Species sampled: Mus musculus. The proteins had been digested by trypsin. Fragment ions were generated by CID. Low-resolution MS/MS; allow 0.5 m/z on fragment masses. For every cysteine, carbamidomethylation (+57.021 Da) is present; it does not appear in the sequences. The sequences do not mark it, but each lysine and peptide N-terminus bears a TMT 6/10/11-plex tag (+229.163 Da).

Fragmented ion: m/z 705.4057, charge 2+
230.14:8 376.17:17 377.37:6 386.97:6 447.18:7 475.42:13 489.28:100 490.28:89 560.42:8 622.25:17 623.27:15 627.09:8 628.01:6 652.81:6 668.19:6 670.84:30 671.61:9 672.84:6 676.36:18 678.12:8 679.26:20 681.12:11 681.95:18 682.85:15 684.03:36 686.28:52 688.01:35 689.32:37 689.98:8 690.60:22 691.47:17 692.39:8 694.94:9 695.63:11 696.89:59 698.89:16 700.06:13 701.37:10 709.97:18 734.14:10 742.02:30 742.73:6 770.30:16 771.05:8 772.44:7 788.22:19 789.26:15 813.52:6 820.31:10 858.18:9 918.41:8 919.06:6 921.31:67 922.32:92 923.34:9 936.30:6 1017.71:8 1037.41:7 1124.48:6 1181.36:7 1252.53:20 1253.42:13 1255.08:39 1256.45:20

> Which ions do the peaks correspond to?
376.17 (y1), 489.28 (y2), 701.37 (y4), 622.25 (b4), 921.31 (b7), 918.41 (y6-NH3), 447.18 (a3)

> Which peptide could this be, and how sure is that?
#1 GSTFSPDLK - high

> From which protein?
Zinc finger protein 638 (Znf638, Q61464), residues 1095 to 1103 (other genes whose proteins hold it: 1).